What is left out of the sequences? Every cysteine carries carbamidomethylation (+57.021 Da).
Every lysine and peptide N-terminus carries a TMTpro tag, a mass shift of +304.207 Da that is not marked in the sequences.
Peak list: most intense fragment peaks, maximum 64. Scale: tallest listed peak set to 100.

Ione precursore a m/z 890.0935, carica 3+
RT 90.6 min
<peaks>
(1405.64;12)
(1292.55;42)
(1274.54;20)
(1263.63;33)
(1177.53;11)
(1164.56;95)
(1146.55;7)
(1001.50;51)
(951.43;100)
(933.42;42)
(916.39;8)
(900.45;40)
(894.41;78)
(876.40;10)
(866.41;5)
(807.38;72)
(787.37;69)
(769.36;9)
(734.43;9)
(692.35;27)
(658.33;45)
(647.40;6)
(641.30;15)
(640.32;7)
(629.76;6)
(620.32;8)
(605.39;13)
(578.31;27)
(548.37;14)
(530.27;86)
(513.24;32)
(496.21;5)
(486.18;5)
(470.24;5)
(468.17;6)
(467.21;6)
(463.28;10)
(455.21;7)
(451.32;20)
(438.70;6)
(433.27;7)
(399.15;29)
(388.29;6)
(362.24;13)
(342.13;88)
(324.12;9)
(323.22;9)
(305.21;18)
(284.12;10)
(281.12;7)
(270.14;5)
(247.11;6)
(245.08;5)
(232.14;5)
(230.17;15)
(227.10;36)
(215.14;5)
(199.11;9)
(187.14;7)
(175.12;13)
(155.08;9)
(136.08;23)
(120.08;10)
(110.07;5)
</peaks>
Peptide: GTDNDSGPEDLVYTIEQPSNGR
Match confidence: high
PTMs: only the fixed ones
Chemical formula: C105[13C]7H175N29[15N]2O44
Precursor mass error: +0.1 ppm
Explained intensity: 87%
Backbone bonds with an ion: 18 of 21
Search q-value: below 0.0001
From protein: Chondroitin sulfate proteoglycan 4 (Cspg4, Q8VHY0)
Precursor neutral mass: 2667.259 Da
Explained peaks:
y1: 175.12
y2: 232.14
y5: 530.27
y6: 658.33
y7: 787.37
y8: 900.45
y9: 1001.50
y10: 1164.56
y11: 1263.63
b1: 362.24
b2: 463.28
b3: 578.31
b4: 692.35
b5: 807.38
b6: 894.41
b7: 951.43
b9: 1177.53
b10: 1292.55
b11: 1405.64
y5-NH3: 513.24
y6-H2O: 640.32
y6-NH3: 641.30
y7-H2O: 769.36
y10-H2O: 1146.55
b6-H2O: 876.40
b7-H2O: 933.42
b10-H2O: 1274.54
a6: 866.41
internal GP: 155.08
internal TI-CO: 187.14
internal PE-CO: 199.11
internal TI: 215.14
internal PE: 227.10
internal ED: 245.08
internal GPE: 284.12
internal PED-H2O: 324.12
internal PED: 342.13
internal GPED: 399.15
internal PEDL: 455.21
immonium Y: 136.08
cleaved tag: 305.21

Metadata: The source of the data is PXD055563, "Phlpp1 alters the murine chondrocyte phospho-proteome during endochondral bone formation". Organism(s): Mus musculus. Sample conditions: material: chondrocytes; extract: total protein (unenriched); fraction: 09. Proteolysis: trypsin. The data come from Orbitrap Fusion Lumos.